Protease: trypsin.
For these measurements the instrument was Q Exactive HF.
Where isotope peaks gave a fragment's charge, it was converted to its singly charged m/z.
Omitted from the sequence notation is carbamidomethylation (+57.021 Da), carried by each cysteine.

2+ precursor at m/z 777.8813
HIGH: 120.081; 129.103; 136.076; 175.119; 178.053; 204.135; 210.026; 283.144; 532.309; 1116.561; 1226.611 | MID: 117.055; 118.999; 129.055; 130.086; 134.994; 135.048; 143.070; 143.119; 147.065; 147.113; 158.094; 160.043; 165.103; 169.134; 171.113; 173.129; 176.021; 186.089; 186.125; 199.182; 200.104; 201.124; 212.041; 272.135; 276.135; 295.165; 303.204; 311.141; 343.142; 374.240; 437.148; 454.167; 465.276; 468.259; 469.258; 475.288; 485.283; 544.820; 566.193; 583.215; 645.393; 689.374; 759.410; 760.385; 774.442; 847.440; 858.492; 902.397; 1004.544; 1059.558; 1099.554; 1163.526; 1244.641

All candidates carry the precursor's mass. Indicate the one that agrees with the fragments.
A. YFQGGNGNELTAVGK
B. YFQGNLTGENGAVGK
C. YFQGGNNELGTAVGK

C = YFQGGNNELGTAVGK.

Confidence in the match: high
Fragment annotation: 120.081: imm F, 129.103: y1-18, 130.086: y1-17, 136.076: imm Y, 143.119: internal-LG-28, 147.113: y1, 158.094: internal-QG-28, 171.113: internal-LG, 186.089: internal-QG, 186.125: y2-18, 204.135: y2, 276.135: internal-FQ, 283.144: a2, 303.204: y3, 311.141: b2, 374.240: y4, 475.288: y5, 532.309: y6, 645.393: y7, 774.442: y8, 1059.558: y11, 1099.554: y12-17, 1116.561: y12, 1163.526: b11-18, 1226.611: y13-18, 1244.641: y13